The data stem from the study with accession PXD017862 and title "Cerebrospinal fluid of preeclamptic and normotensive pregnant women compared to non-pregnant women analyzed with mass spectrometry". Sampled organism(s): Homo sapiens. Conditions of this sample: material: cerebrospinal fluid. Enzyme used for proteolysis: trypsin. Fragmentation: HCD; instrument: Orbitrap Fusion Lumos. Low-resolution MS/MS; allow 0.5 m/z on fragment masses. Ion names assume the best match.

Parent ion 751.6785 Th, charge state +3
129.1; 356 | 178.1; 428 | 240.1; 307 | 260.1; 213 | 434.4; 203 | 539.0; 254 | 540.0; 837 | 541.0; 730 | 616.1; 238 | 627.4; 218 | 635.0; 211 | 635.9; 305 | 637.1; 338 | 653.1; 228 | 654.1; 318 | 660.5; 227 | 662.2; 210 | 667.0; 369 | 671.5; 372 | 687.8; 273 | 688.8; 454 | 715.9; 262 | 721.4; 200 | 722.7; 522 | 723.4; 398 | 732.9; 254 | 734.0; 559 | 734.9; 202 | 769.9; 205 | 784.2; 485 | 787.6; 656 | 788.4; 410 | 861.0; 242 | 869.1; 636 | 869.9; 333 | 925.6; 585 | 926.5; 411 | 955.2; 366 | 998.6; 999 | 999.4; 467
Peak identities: 240.1 -> b2-H2O, 434.4 -> y8²⁺, 627.4 -> b12-H2O²⁺, 637.1 -> y18³⁺, 662.2 -> b6-H2O, 671.5 -> y13²⁺, 722.7 -> y14²⁺, 769.9 -> b15-H2O²⁺, 787.6 -> y15²⁺, 869.1 -> y16²⁺, 955.2 -> y18²⁺, 998.6 -> y19²⁺
What it could be:
* EQSGDYECSASNDVAAPVVRR - 90%
Error: +0.4 ppm | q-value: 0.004 | Protein: Neurotrimin (NTM, Q9P121) | Organism: Homo sapiens